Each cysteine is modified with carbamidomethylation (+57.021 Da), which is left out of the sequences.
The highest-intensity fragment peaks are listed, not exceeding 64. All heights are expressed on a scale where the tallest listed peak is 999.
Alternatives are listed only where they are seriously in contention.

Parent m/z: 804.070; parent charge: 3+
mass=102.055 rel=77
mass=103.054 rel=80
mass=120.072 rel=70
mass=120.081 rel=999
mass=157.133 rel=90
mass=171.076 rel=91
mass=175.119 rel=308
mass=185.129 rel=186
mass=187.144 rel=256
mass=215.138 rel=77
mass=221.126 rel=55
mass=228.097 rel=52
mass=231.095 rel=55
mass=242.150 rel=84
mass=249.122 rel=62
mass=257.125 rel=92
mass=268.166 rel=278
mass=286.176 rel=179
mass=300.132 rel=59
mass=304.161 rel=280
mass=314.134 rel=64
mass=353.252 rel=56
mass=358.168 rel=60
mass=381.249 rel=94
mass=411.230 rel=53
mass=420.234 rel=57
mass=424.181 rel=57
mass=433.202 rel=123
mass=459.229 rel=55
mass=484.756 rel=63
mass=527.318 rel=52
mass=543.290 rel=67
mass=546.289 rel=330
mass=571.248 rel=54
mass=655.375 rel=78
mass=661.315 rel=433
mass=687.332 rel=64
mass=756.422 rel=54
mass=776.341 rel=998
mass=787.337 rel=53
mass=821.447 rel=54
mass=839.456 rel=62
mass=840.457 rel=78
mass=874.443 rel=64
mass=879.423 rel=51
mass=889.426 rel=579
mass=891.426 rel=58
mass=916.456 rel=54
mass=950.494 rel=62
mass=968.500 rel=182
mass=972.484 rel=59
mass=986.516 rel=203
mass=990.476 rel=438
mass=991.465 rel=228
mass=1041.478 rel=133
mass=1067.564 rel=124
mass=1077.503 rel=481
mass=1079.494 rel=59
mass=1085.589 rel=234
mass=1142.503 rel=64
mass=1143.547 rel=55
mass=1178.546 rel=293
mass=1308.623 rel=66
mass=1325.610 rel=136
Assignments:
- y1 +R, 175.119
- y2 +E, 304.161
- y3 +E, 433.202
- y4 +L, 546.289
- y5 +D, 661.315
- y6 +D, 776.341
- y7 +L, 889.426
- y8 +T, 990.476
- y9 +S, 1077.503
- y10 +T, 1178.546
- y11 +F, 1325.610
- b2 +IA, 185.129
- b3 +T, 286.176
- b5 +IQ, 527.318
- b6 +Q, 655.375
- b7 +T, 756.422
- b9 +TE, 986.516
- b10 +V, 1085.589
- b3-H2O, 268.166
- b4-H2O, 381.249
- b8-H2O, 839.456
- b8-NH3, 840.457
- b9-H2O, 968.500
- b10-H2O, 1067.564
- a2, 157.133
- int TI-CO, 187.144
- int TI, 215.138
- int FT-CO, 221.126
- int TE, 231.095
- int IQ, 242.150
- int FT, 249.122
- int QQ, 257.125
- immonium E, 102.055
- immonium F, 120.081
Best match: IATIQQTTEVFTSTLDDLEER
ID confidence: 0.99
Modifications: none; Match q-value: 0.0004; Measured neutral mass: 2409.188 Da; Order not shown by the fragments: I1-A2, I4-Q5, T8-E9

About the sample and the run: Species listed for the study: Mus musculus and Rattus norvegicus. Protein cleavage by trypsin.